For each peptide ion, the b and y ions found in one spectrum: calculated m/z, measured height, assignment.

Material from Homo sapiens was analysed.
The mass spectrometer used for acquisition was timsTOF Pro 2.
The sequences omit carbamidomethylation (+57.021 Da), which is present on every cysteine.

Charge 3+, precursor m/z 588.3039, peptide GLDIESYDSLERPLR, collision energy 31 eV
286.14 100 b3
670.40 54 y5
682.84 99 y11^2
739.39 59 y12^2
796.90 50 y13^2
1364.68 40 y11

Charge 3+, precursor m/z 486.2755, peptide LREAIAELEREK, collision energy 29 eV
337.70 16 y5^2
470.27 100 b4
561.30 49 y4
583.36 64 b5
654.39 73 b6
674.38 51 y5
783.44 33 b7
803.43 24 y6
874.46 33 y7

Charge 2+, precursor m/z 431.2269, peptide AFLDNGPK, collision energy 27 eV
244.17 74 y2
415.23 74 y4
530.26 29 y5
561.27 59 b5
643.34 100 y6
790.41 41 y7

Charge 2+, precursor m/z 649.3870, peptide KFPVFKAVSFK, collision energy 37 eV
276.17 31 b2
294.18 40 y2
373.22 38 b3
381.21 26 y3
472.29 40 b4
480.28 41 y4
551.32 46 y5
679.41 41 y6
747.46 9 b6
818.49 52 b7
826.48 100 y7
917.56 33 b8
925.55 33 y8
1004.59 53 b9
1022.60 93 y9
1151.66 25 b10
1169.67 76 y10

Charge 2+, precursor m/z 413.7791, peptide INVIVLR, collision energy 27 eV
288.20 62 y2
327.20 37 b3
387.27 64 y3
500.36 77 y4
599.42 100 y5

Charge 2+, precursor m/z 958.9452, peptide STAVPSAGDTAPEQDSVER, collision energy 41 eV
359.19 90 b4
614.31 100 b7
862.39 78 y7
959.44 85 y8
1558.70 39 y15